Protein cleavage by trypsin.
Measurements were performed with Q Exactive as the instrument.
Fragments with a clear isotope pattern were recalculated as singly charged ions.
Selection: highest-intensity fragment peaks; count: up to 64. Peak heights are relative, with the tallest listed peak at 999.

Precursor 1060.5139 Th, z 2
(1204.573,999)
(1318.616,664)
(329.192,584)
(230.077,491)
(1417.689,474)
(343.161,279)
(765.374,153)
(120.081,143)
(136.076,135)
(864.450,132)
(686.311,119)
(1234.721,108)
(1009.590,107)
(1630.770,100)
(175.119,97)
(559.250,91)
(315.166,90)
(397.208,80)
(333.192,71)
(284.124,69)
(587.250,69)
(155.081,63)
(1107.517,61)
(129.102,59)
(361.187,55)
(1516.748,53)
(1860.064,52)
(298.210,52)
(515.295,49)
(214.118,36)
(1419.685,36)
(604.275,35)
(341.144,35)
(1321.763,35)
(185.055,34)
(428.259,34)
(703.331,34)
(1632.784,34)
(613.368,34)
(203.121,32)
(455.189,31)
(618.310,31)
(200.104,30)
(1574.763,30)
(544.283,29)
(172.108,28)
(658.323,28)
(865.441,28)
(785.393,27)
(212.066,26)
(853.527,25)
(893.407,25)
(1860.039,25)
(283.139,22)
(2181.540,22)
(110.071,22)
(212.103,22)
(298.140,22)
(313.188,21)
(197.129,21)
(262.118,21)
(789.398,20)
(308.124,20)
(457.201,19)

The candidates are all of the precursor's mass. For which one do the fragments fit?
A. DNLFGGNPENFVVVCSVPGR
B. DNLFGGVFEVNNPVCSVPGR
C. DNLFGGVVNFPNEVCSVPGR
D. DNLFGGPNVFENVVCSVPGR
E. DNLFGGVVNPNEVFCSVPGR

E; DNLFGGVVNPNEVFCSVPGR.

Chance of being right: 0.99
Fragment annotation: 120.081 is imm(F); 155.081 is int PG; 175.119 is y1+; 197.129 is int VP; 212.066 is b2-H2O+; 212.103 is int NP; 214.118 is int VN; 230.077 is b2+; 262.118 is int FGG; 313.188 is int VVN; 315.166 is a3+; 329.192 is y3+; 341.144 is int PNE; 343.161 is b3+; 361.187 is int FGGV; 428.259 is y4+; 455.189 is int NPNE; 515.295 is y5+; 587.250 is b6-NH3+; 604.275 is b6+; 618.310 is y6+; 686.311 is b7-NH3+; 703.331 is b7+; 765.374 is y7+; 785.393 is b8-NH3+; 864.450 is y8+; 1107.517 is y10+; 1204.573 is y11+; 1318.616 is y12+; 1417.689 is y13+; 1516.748 is y14+; 1630.770 is y16+